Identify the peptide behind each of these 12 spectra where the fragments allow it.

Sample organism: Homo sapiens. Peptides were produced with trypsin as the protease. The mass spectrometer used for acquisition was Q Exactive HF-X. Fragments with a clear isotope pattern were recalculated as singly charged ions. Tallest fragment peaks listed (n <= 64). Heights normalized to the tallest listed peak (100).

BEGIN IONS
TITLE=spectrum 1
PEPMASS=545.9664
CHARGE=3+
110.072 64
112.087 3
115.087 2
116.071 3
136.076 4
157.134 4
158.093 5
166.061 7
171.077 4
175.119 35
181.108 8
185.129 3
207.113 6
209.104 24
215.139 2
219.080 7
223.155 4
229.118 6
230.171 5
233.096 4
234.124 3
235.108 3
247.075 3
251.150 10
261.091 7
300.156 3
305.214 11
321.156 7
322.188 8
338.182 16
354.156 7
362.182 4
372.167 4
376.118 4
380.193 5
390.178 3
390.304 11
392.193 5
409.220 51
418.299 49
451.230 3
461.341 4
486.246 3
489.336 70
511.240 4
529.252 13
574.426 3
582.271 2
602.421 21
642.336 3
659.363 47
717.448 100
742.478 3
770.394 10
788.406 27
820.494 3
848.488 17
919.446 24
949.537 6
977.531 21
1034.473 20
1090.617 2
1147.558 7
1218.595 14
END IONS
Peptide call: (+304.21)-LALDMEIHAYR
Probability correct: 99%
Next best: none close
Mods: a TMTpro tag on the N-terminus
Protein's organism: Homo sapiens
Neutral mass: 1634.877 Da
Peak labels:
ion	m/z
imm. H	110.072
imm. R-NH3	112.087
imm. Y	136.076
internal-AL-CO	157.134
y1-NH3	158.093
y1	175.119
internal-HA-CO	181.108
internal-AL	185.129
internal-AY-CO	207.113
internal-HA	209.104
internal-DM-CO	219.080
internal-IH-CO	223.155
internal-LD	229.118
internal-ME-CO	233.096
internal-AY	235.108
internal-DM	247.075
internal-IH	251.150
internal-ME	261.091
internal-ALD	300.156
intact tag	305.214
y2-NH3	321.156
internal-IHA	322.188
y2	338.182
internal-EIH-H2O	362.182
internal-HAY	372.167
internal-DME	376.118
internal-EIH	380.193
a1	390.304
y3-NH3	392.193
y3	409.220
b1	418.299
internal-EIHA	451.230
a2	461.341
b2	489.336
y4-NH3	529.252
a3	574.426
b3	602.421
y5-NH3	642.336
y5	659.363
b4	717.448
y6-H2O	770.394
y6	788.406
a5	820.494
b5	848.488
y7	919.446
a6	949.537
b6	977.531
y8	1034.473
b7	1090.617
y9	1147.558
y10	1218.595

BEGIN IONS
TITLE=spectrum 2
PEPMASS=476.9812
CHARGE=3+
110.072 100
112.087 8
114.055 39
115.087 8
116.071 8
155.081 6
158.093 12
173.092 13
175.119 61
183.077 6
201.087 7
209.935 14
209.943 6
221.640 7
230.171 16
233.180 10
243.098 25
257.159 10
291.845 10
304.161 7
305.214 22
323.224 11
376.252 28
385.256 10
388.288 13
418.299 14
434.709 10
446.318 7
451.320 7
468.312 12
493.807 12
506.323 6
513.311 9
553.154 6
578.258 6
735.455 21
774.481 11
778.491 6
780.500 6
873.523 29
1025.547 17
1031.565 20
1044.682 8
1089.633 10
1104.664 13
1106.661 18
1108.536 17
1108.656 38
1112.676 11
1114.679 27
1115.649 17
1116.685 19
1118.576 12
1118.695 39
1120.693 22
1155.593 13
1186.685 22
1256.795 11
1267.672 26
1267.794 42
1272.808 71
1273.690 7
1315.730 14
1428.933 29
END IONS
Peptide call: (+304.21)-LHGK(+304.21)PIR
Probability correct: 70%
Next best: none close
Neutral mass: 1427.922 Da
Peak labels:
ion	m/z
imm. H	110.072
imm. R-NH3	112.087
y1-NH3	158.093
y1	175.119
intact tag	305.214
y3	385.256
b1	418.299
y6^2	506.323
b4	1044.682
precursor	1428.933

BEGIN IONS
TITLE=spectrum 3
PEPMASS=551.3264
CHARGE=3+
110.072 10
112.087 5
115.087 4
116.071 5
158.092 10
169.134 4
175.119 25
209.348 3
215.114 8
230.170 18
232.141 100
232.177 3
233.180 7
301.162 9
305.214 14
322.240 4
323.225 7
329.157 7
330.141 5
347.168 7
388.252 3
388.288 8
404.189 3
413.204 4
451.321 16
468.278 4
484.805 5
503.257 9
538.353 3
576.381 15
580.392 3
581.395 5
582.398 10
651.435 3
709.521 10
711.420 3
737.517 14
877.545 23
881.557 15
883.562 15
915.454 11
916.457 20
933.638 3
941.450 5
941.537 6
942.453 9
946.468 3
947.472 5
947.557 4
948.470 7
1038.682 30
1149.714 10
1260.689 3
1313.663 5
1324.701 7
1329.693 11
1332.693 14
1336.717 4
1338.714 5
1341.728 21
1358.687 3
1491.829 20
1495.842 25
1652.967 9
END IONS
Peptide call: (+304.21)-K(+304.21)PVSEVGDGR
Probability correct: 99%
Next best: none close
Mods: a TMTpro tag on the N-terminus and a TMTpro tag on K1
Protein's organism: Homo sapiens
Neutral mass: 1650.957 Da
Peak labels:
ion	m/z
imm. R-NH3	112.087
y1-NH3	158.092
y1	175.119
y2-NH3	215.114
y2	232.141
intact tag	305.214
y3-H2O	329.157
y3-NH3	330.141
y3	347.168
y4	404.189
internal-PVSE	413.204
y5	503.257
a1	709.521
b1	737.517
y9	915.454
b3	933.638
b5	1149.714

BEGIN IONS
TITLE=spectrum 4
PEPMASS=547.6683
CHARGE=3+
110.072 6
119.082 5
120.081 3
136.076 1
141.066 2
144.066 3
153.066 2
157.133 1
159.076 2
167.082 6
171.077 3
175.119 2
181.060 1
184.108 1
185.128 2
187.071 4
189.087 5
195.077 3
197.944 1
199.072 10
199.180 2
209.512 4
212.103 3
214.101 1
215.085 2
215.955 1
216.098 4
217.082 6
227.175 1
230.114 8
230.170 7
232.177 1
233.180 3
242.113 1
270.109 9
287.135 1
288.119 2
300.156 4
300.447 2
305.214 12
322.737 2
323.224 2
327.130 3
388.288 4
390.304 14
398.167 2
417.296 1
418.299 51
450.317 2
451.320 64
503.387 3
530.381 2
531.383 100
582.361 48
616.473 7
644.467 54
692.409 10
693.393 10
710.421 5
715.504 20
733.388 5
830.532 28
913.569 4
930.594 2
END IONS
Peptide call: (+304.21)-ILIADTQMK(+304.21)
Probability correct: 99%
Next best: none close
Mods: a TMTpro tag on the N-terminus and a TMTpro tag on K9
Protein's organism: Homo sapiens
Neutral mass: 1639.983 Da
Peak labels:
ion	m/z
internal-IA-CO	157.133
internal-AD-CO	159.076
internal-IA	185.128
internal-AD	187.071
internal-DT-CO	189.087
internal-DT-H2O	199.072
internal-LI-CO	199.180
internal-TQ-H2O	212.103
internal-DT	217.082
internal-LI	227.175
internal-TQ	230.114
internal-ADT-H2O	270.109
internal-ADT	288.119
internal-IAD	300.156
intact tag	305.214
a1	390.304
b1	418.299
y1	451.320
a2	503.387
b2	531.383
y2	582.361
a3	616.473
b3	644.467
y3-H2O	692.409
y3-NH3	693.393
y3	710.421
b4	715.504
b5	830.532
b6-H2O	913.569

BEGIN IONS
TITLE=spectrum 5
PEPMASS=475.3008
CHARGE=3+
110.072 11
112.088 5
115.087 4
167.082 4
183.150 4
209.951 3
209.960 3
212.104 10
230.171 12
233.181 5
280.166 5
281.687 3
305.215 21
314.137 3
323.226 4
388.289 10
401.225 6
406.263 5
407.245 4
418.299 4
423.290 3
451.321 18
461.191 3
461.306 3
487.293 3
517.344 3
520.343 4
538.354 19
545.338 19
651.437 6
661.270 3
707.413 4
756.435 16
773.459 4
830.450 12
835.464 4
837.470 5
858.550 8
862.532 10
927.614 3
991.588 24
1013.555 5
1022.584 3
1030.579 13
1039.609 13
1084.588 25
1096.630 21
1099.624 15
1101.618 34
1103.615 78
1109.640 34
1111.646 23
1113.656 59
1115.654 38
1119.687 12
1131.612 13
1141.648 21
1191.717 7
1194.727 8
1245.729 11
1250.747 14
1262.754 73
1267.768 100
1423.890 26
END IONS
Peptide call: (+304.21)-TRPNLSK(+304.21)
Probability correct: 90%
Next best: none close
Mods: a TMTpro tag on the N-terminus and a TMTpro tag on K7
Protein's organism: Homo sapiens
Neutral mass: 1422.881 Da
Peak labels:
ion	m/z
imm. R-NH3	112.088
b2^2	281.687
intact tag	305.215
b1	406.263
y1	451.321
b6^2	487.293
y2-H2O	520.343
y2	538.354
b2-NH3	545.338
y3	651.437
b4-NH3	756.435
b4	773.459
y5	862.532
precursor	1423.890

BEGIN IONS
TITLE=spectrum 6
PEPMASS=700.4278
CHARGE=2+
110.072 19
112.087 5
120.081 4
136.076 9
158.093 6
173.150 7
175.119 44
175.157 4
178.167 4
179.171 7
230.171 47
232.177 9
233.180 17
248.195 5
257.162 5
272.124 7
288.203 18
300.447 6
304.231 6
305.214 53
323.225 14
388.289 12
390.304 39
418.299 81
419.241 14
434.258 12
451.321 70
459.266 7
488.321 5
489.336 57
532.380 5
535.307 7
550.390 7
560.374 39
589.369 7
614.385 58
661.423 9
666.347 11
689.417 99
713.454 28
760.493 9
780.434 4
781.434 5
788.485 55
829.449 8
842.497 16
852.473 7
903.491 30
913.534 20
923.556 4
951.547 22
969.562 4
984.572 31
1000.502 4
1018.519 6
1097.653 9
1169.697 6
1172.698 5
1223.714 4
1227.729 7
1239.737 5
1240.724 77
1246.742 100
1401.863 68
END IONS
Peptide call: (+304.21)-ETMLAVK(+304.21)
Probability correct: 90%
Next best: none close
Mods: a TMTpro tag on the N-terminus and a TMTpro tag on K7
Neutral mass: 1398.841 Da
Peak labels:
ion	m/z
intact tag	305.214
b1	434.258
y1	451.321
y2-H2O	532.380
b2	535.307
y2	550.390
b3	666.347

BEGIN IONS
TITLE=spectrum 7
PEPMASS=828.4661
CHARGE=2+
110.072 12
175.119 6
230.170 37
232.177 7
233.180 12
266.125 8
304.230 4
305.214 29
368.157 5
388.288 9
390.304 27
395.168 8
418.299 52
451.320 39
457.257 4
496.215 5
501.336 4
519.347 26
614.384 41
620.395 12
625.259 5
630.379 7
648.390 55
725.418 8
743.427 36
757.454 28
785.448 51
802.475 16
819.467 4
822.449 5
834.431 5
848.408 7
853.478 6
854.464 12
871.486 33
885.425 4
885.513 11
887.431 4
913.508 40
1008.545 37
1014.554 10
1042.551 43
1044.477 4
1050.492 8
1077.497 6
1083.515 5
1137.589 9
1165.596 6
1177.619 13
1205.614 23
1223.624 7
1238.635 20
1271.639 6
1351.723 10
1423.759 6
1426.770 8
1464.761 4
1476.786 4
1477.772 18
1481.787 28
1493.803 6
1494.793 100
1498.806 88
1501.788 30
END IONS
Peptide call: (+304.21)-LTEHQEYK(+304.21)
Probability correct: 99%
Next best: none close
Mods: a TMTpro tag on the N-terminus and a TMTpro tag on K8
Protein's organism: Homo sapiens
Neutral mass: 1654.918 Da
Peak labels:
ion	m/z
imm. H	110.072
internal-HQ	266.125
intact tag	305.214
internal-TEH	368.157
a1	390.304
internal-EHQ	395.168
b1	418.299
y1	451.320
b5^2	457.257
internal-TEHQ	496.215
b2-H2O	501.336
b2	519.347
y2	614.384
a3	620.395
b3-H2O	630.379
b3	648.390
y3-H2O	725.418
y3	743.427
a4	757.454
b4	785.448
precursor-H2O^2	819.467
y4-H2O	853.478
y4-NH3	854.464
y4	871.486
a5	885.513
b5	913.508
y5	1008.545
a6	1014.554
b6	1042.551
y6	1137.589
a7	1177.619
b7	1205.614
y7	1238.635

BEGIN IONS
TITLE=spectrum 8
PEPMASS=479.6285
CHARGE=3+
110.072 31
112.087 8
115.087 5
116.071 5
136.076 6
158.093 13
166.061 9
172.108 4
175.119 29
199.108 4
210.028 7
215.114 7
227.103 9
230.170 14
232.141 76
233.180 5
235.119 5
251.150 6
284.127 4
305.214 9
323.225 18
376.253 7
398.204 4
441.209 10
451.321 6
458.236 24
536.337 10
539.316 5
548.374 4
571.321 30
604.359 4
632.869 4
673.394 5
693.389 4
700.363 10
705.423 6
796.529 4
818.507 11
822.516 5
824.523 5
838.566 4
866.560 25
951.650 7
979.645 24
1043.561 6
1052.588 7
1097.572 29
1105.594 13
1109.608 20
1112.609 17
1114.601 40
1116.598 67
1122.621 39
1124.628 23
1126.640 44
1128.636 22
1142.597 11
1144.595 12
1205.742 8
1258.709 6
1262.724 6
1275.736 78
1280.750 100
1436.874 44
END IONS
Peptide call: (+304.21)-K(+304.21)ELPEGR
Probability correct: 98%
Next best: none close
Mods: a TMTpro tag on the N-terminus and a TMTpro tag on K1
Protein's organism: Homo sapiens
Neutral mass: 1435.864 Da
Peak labels:
ion	m/z
imm. R-NH3	112.087
y1-NH3	158.093
y1	175.119
y2-NH3	215.114
y2	232.141
internal-PEG	284.127
intact tag	305.214
y4-NH3	441.209
y4	458.236
y5	571.321
y6	700.363
a2	838.566
b2	866.560
a3	951.650
b3	979.645
b5	1205.742
precursor	1436.874

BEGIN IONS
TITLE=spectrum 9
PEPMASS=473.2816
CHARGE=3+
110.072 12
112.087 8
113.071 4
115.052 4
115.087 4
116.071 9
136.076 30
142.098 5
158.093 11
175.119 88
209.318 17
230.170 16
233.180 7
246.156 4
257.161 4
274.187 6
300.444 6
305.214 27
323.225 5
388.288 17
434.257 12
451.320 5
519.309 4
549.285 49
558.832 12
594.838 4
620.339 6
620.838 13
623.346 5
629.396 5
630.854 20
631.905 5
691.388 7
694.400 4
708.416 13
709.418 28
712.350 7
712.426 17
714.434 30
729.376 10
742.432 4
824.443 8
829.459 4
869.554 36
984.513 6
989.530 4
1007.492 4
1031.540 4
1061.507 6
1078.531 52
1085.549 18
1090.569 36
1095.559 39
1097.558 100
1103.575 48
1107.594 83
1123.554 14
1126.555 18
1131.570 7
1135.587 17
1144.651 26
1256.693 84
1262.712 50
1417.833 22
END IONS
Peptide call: no peptide assigned
Neutral mass: 1416.823 Da

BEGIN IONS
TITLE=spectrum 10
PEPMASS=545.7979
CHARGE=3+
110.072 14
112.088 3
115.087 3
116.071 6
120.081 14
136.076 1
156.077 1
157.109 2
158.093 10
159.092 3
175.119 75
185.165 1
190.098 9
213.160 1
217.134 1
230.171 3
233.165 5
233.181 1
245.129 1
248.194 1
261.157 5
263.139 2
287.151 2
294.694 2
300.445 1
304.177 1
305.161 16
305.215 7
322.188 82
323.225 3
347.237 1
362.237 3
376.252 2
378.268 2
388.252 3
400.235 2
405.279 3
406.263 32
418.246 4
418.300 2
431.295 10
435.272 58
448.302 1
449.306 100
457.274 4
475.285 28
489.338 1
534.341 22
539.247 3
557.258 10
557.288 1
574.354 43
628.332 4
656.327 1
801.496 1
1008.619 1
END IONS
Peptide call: unknown
Neutral mass: 1634.372 Da

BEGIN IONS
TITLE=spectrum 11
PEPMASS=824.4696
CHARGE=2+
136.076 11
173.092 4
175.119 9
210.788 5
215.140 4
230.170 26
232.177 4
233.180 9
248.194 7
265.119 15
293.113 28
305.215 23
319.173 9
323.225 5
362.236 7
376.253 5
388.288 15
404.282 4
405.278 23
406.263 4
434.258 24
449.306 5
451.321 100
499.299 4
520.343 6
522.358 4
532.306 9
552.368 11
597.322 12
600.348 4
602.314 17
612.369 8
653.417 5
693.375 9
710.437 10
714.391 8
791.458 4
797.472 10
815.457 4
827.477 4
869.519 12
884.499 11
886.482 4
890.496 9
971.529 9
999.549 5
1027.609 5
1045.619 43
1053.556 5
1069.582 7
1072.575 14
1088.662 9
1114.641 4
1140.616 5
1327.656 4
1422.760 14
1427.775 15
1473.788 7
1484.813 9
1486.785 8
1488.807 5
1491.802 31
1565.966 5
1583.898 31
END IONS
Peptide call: unidentified
Neutral mass: 1646.925 Da

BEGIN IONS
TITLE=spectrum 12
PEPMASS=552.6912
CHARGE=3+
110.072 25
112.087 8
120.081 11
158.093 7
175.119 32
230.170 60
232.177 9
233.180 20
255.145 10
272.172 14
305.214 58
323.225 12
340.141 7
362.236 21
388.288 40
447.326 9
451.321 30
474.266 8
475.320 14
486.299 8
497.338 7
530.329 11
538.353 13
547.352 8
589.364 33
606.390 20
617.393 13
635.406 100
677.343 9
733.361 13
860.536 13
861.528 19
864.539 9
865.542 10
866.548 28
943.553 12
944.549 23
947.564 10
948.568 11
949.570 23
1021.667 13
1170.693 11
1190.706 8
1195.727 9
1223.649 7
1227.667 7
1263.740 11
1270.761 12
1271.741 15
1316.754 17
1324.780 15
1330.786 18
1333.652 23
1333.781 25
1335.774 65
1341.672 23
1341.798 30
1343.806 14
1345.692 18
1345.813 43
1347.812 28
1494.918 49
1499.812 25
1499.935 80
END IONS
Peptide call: (+304.21)-GLNK(+304.21)PSK(+304.21)
Probability correct: 95%
Next best: none close
Mods: a TMTpro tag on the N-terminus, a TMTpro tag on K4 and a TMTpro tag on K7
Protein's organism: Homo sapiens
Neutral mass: 1655.052 Da
Peak labels:
ion	m/z
intact tag	305.214
b1	362.236
a2	447.326
y1	451.321
b2	475.320
y2	538.353
b3	589.364
y3-H2O	617.393
y3	635.406
b4	1021.667